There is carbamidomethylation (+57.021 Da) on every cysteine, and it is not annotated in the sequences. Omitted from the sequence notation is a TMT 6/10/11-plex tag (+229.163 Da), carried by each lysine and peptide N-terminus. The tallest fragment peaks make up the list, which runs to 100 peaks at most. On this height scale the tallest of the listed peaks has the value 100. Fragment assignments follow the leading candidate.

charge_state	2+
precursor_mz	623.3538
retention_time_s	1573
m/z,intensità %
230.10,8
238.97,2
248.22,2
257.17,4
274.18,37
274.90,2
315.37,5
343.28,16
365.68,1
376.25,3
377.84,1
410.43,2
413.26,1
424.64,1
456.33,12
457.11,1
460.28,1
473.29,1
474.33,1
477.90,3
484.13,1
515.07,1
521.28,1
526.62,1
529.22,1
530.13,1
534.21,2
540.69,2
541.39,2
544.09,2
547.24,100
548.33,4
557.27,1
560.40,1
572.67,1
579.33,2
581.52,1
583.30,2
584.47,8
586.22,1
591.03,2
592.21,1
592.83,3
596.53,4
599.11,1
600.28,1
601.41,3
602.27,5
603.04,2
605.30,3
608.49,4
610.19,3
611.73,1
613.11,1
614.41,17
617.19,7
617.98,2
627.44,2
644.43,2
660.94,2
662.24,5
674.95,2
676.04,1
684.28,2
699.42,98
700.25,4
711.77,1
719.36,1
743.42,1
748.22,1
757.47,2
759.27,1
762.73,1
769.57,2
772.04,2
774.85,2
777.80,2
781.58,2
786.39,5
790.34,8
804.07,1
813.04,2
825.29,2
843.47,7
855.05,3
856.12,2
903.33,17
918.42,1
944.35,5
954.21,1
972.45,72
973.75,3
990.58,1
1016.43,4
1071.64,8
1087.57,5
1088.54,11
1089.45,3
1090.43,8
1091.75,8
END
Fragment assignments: y2-NH3 (257.17) | y2 (274.18) | a1 (315.37) | b1 (343.28) | b2 (456.33) | y5 (547.24) | y5 isotope (548.33) | b3 (584.47) | p-H2O^2 (614.41) | y6 (662.24) | b4 (699.42) | b4 isotope (700.25) | b5 (786.39) | y7 (790.34) | b6 (843.47) | y8 (903.33) | b7 (972.45) | b8 (1071.64)
Putative peptide: LLQDSGEVR
Reliability: high
PTMs: only the fixed ones | Molecular formula: C50[13C]4H93N14[15N]O18 | Precursor error: +0.2 ppm | Intensity explained: 69% | Bonds covered: 8 of 8 | Neutral mass: 1244.693 Da | Specificity: one end was not made by the enzyme | Residues the ladder does not order: none

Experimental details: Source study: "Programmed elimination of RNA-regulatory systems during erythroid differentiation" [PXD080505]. Organisms in this study: Homo sapiens and Mus musculus. Conditions of this sample: material: sorted blood reticulocytes; method: TMT multiplexed, SPS-MS3 with FAIMS; fraction: BPRP fraction 02. The proteins had been digested by trypsin. Fragment ions were generated by CID. Fragments were measured at unit resolution, so match them within 0.5 m/z.